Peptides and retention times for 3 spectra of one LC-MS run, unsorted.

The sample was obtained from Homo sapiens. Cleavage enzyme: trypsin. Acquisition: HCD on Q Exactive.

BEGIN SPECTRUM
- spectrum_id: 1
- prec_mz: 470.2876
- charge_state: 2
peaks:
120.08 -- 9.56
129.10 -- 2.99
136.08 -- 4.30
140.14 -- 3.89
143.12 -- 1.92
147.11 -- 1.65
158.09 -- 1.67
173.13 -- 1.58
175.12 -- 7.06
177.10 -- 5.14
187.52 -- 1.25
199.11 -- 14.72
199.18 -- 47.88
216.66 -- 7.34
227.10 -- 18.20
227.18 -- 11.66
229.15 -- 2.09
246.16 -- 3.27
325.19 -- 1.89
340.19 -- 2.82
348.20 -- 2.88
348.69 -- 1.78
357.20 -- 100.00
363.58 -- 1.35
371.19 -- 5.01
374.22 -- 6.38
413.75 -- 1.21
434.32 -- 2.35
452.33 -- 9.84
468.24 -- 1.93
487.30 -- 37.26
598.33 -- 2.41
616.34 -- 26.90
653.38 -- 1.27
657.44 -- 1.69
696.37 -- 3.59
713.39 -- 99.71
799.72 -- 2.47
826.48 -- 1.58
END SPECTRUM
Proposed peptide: ILPELQAR
Probability correct: 99%
Annotated peaks:
mz,ion
357.20,y(6)++
713.39,y(6)
199.18,a(2)
487.30,y(4)
616.34,y(5)
227.10,PE internal
199.11,PE-CO internal
227.18,b(2)
175.12,y(1)
374.22,y(3)
371.19,ELQ internal
696.37,y(6)-NH3
246.16,y(2)
348.20,y(6)-H2O++
340.19,LPE internal
598.33,y(5)-H2O
468.24,PELQ internal
348.69,y(6)-NH3++
158.09,y(1)-NH3
826.48,y(7)
413.75,y(7)++
tR = 39.1 min

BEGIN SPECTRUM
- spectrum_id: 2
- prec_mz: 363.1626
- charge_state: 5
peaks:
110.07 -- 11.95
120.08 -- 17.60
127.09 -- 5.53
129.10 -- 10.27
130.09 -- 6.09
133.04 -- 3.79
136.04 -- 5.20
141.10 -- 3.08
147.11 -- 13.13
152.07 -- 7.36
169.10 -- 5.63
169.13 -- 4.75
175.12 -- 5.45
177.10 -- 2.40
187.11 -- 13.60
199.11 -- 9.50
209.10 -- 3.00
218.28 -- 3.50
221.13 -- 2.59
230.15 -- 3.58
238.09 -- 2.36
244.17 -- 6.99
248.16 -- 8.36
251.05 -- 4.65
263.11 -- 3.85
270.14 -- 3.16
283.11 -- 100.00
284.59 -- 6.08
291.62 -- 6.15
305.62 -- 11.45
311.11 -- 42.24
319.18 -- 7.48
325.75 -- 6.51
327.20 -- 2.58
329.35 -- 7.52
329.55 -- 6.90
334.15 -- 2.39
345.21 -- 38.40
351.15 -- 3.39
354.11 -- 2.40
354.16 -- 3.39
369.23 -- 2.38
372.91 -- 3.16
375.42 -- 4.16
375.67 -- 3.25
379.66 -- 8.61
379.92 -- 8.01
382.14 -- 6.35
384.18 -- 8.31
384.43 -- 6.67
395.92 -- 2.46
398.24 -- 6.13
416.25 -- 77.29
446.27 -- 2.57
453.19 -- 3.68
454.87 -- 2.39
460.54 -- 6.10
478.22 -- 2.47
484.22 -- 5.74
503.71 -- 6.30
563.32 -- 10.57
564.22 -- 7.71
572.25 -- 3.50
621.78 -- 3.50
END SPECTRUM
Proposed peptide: DVM[Oxidation]AHVHTFGHC[Carbamidomethyl]C[Carbamidomethyl]PK
Probability correct: 95%
Other possibilities: DVMAH[Oxidation]VHTFGHC[Carbamidomethyl]C[Carbamidomethyl]PK [5%]
These differ only in where the modification sits.
Annotated peaks (top candidate):
mz,ion
120.08,Imm-F
187.11,a(2)
147.11,y(1)
110.07,Imm-H
129.10,y(1)-H2O
379.66,y(6)++
564.22,y(4)
244.17,y(2)
503.71,y(8)++
460.54,y(11)+++
130.09,y(1)-NH3
484.22,y(12)+++
133.04,Imm-C(cam)
453.19,y(7)++
621.78,y(10)++
572.25,y(9)++
351.15,y(5)++
334.15,a(3)
tR = 18.1 min

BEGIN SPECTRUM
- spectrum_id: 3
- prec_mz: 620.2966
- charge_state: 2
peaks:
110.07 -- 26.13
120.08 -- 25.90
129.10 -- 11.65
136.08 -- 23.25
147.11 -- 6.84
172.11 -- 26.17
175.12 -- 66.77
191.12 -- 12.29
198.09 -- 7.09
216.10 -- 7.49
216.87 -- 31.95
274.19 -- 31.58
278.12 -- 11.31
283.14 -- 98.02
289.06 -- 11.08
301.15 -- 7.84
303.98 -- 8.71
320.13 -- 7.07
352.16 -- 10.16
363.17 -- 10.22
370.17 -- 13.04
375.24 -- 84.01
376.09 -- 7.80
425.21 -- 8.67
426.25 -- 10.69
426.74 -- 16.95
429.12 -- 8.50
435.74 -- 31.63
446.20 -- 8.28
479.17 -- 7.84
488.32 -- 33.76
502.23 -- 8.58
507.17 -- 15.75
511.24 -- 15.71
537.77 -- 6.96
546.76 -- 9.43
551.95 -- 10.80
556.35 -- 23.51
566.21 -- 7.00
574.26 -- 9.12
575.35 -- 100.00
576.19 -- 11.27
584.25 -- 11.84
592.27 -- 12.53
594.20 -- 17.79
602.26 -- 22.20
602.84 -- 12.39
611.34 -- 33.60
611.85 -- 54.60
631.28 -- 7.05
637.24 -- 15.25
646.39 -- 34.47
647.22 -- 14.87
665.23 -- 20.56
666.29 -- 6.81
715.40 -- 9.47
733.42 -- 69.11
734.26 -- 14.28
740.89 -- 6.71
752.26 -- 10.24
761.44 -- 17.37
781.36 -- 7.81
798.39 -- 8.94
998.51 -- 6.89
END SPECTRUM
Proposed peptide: FAC[Trioxidation]HSASLTVR
Probability correct: 90%
Annotated peaks:
mz,ion
575.35,y(5)
375.24,y(3)
733.42,y(7)
175.12,y(1)
646.39,y(6)
488.32,y(4)
435.74,y(8)++
274.19,y(2)
110.07,Imm-H
120.08,Imm-F
665.23,b(6)
594.20,b(5)
426.74,y(8)-H2O++
507.17,b(4)
511.24,y(9)++
637.24,a(6)
647.22,b(6)-H2O
734.26,b(7)-H2O
191.12,a(2)
576.19,b(5)-H2O
289.06,C[Trioxidation]H internal
752.26,b(7)
715.40,y(7)-H2O
546.76,y(10)++
502.23,y(9)-H2O++
479.17,a(4)
376.09,C[Trioxidation]HS internal
566.21,a(5)
tR = 29.6 min